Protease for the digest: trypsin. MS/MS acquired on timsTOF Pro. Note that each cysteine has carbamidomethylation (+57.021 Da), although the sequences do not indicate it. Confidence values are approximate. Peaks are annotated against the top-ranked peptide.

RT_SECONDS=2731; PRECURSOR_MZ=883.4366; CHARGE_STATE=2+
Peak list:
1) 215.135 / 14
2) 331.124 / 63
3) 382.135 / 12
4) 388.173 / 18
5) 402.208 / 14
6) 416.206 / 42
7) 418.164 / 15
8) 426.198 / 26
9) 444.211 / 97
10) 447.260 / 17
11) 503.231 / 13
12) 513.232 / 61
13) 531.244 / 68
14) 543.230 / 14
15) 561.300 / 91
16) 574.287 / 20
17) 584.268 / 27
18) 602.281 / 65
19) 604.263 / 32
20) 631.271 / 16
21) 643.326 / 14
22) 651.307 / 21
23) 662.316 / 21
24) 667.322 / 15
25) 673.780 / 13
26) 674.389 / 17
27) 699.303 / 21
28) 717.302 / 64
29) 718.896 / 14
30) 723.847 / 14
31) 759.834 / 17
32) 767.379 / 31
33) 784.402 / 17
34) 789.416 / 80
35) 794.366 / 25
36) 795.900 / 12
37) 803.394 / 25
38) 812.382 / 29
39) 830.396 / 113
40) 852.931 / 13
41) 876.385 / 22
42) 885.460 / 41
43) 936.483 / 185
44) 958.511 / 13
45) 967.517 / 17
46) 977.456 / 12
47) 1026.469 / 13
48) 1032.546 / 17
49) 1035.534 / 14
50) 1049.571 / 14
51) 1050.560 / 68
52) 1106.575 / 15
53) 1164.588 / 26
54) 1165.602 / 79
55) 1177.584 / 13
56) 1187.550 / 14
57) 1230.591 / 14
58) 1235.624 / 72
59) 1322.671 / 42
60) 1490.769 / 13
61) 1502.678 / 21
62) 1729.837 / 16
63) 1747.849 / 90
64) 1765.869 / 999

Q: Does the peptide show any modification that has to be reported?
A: None to report.

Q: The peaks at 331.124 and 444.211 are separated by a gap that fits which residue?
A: Peak-to-peak difference 113.087; matches leucine or isoleucine (L/I), residue mass 113.084.

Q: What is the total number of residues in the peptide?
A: Peptide length = 17 residues.

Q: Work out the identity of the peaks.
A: 447.26 -> y4, 561.30 -> y5, 674.39 -> y6, 789.42 -> y7, 936.48 -> y8, 1049.57 -> y9, 1164.59 -> y10, 1235.62 -> y11, 1322.67 -> y12, 331.12 -> b4, 444.21 -> b5, 531.24 -> b6, 602.28 -> b7, 717.30 -> b8, 830.40 -> b9, 977.46 -> b10, 1032.55 -> y9-NH3, 574.29 -> y10-NH3²⁺, 767.38 -> y14-NH3²⁺, 795.90 -> y15-NH3²⁺, 426.20 -> b5-H2O, 513.23 -> b6-H2O, 584.27 -> b7-H2O, 699.30 -> b8-H2O, 812.38 -> b9-H2O, 1187.55 -> b12-H2O, 1502.68 -> b15-H2O, 1765.87 -> p

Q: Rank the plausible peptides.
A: GTGDLSADIFDLNSNVK
How sure: near certain, 99%

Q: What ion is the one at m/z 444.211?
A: The peak at m/z 444.211 is the ion b5, which here means the first 5 residues (GTGDL), charge 1+.